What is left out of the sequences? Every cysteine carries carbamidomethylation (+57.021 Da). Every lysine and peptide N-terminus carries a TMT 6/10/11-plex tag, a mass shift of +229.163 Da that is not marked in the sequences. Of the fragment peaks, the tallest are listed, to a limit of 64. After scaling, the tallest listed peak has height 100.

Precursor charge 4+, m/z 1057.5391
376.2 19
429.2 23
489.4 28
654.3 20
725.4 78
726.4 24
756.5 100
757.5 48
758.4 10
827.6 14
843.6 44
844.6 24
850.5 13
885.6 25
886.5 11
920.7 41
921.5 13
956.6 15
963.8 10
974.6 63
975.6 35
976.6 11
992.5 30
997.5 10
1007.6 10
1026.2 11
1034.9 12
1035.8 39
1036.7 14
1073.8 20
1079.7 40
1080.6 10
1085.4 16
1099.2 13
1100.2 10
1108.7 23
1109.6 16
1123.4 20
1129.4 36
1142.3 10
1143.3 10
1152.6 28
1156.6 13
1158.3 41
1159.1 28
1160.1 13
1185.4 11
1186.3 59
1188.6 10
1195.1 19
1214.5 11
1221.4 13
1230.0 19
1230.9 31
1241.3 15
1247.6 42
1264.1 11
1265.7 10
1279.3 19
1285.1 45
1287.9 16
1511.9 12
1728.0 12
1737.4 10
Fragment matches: 376.2 (y1); 489.4 (y2); 756.5 (y5); 843.6 (y6); 974.6 (y7); 1188.6 (y9); 827.6 (y13++); 920.7 (y15++); 1099.2 (y19++); 1186.3 (y21++); 429.2 (b2); 654.3 (b5); 725.4 (b6); 992.5 (b9); 1108.7 (b21++); 1287.9 (b25++); 956.6 (y7-H2O); 1230.0 (y22++ or b24++); 726.4 (b6 isotope); 757.5 (y5 isotope); 844.6 (y6 isotope); 975.6 (y7 isotope)
Proposed sequence: AQPGAAPGIYQQSAEASSSQGTAAN[Deamidated]SQSYTIMSPAVLK
Confidence: 25%
Close rivals: AQPGAAPGIYQ[Deamidated]QSAEASSSQGTAANSQSYTIMSPAVLK [20%]; AQPGAAPGIYQQ[Deamidated]SAEASSSQGTAANSQSYTIMSPAVLK [20%]; AQPGAAPGIYQQSAEASSSQ[Deamidated]GTAANSQSYTIMSPAVLK [10%]; something else [25%]
The peaks do not settle the modification site.

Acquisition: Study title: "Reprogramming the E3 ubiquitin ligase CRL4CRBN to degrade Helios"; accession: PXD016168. Species of origin: Homo sapiens. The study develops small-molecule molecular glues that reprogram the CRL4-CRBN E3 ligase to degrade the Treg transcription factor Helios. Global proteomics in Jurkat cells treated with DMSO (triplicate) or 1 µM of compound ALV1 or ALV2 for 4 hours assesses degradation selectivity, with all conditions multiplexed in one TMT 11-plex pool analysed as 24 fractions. The digesting enzyme was trypsin. Setup: Orbitrap Fusion Lumos, CID. Fragment masses are of low resolution, good to about 0.5 m/z.